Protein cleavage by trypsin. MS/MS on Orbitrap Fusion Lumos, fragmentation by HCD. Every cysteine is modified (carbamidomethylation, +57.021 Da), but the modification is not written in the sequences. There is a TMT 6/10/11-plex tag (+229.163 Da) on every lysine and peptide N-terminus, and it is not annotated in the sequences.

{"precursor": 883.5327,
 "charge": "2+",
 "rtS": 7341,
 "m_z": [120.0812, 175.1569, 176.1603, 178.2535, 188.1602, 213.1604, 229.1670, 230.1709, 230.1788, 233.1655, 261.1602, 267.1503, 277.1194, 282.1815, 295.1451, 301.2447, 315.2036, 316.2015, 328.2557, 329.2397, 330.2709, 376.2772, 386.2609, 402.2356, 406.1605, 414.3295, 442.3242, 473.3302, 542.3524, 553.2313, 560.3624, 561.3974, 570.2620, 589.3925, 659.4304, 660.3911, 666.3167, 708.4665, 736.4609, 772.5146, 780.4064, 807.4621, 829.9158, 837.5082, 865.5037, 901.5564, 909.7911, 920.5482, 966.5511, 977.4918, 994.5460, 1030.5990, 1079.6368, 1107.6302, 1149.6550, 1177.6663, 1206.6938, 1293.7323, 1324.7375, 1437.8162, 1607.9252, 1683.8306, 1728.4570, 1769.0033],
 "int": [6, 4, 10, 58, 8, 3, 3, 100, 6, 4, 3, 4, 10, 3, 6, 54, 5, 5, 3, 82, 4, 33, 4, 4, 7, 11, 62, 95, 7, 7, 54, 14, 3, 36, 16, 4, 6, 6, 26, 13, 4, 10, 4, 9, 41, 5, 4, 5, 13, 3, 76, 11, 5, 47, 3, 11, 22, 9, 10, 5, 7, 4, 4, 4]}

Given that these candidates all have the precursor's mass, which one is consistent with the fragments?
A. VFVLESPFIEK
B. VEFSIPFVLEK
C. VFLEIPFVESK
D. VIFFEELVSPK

D

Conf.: confident, 99%
Fragment assignments:
F immonium 120.0812
internal LV 213.1604
cleaved tag 230.1709
internal IF-28 233.1655
internal IF 261.1602
internal FF-28 267.1503
internal FE 277.1194
internal FF 295.1451
a1 301.2447
b1 329.2397
y1 376.2772
internal FEE 406.1605
a2 414.3295
b2 442.3242
y2 473.3302
y3-18 542.3524
internal FFEE 553.2313
y3 560.3624
a3 561.3974
b3 589.3925
y4 659.4304
a4 708.4665
b4 736.4609
y5 772.5146
a5 837.5082
b5 865.5037
y6 901.5564
a6 966.5511
b6 994.5460
y7 1030.5990
a7 1079.6368
b7 1107.6302
y8 1177.6663
b8 1206.6938
b9 1293.7323
y9 1324.7375
y10 1437.8162